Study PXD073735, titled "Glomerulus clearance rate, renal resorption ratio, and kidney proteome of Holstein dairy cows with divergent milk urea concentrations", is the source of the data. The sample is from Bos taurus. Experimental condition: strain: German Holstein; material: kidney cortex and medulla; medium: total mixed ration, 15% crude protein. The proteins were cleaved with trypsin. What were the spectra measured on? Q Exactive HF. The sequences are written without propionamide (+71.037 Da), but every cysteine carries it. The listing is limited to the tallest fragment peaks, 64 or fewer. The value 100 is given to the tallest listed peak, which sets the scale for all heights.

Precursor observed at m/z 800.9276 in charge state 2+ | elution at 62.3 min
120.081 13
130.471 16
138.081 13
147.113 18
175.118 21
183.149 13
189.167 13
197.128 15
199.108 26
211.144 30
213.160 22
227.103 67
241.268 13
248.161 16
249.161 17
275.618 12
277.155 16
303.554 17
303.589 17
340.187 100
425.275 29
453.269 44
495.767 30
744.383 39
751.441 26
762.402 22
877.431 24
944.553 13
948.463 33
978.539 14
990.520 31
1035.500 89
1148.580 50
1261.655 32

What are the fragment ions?
y1	147.113
y2	248.161
y7	762.402
y8	877.431
y9	948.463
y10	1035.500
y11	1148.580
y12	1261.655
y14²⁺	744.383
b2	211.144
b3	340.187
b4	453.269
a2	183.149
a4	425.275
int PE-CO	199.108
int PE	227.103

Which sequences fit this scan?
IPELLSADSINAETK (confidence 0.99)